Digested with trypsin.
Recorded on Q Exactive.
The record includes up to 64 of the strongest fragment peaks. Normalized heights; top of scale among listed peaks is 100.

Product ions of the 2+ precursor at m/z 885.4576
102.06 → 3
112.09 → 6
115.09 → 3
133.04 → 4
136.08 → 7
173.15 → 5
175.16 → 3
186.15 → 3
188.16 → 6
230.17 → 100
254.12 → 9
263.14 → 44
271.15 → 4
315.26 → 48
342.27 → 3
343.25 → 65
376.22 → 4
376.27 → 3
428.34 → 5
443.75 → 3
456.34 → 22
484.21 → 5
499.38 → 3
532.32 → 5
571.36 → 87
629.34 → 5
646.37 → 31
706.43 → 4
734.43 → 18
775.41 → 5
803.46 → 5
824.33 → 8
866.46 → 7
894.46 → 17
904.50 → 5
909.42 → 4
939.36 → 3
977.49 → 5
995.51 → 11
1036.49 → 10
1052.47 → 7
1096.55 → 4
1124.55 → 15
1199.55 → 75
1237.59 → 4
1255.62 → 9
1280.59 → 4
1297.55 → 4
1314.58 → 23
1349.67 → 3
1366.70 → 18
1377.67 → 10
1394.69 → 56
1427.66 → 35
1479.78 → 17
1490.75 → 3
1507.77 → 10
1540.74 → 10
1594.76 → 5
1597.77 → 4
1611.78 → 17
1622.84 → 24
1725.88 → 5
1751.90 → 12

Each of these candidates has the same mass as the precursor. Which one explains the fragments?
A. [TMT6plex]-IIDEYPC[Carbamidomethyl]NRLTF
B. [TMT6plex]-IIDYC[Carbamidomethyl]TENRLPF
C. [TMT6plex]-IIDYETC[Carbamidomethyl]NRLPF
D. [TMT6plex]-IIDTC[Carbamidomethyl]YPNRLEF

B

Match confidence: 0.99
Annotated peaks: 230.17 = tag ion, 571.36 = b3, 1199.55 = y9, 343.25 = b1, 1394.69 = b9, 315.26 = a1, 263.14 = y2, 1427.66 = y11, 646.37 = y5, 1314.58 = y10, 456.34 = b2, 734.43 = b4, 1366.70 = a9, 894.46 = b5, 1479.78 = a10, 1124.55 = b7, 995.51 = b6, 1377.67 = b9-NH3, 1507.77 = b10, 1036.49 = y8, 136.08 = imm. Y, 866.46 = a5, 112.09 = imm. R-NH3, 428.34 = a2, 629.34 = y5-NH3, 532.32 = y4, 977.49 = b6-H2O, 775.41 = y6, 1096.55 = a7, 271.15 = internal-NR, 706.43 = a4, 133.04 = imm. C(cam), 1297.55 = y10-NH3, 376.22 = y3, 1490.75 = b10-NH3, 102.06 = imm. E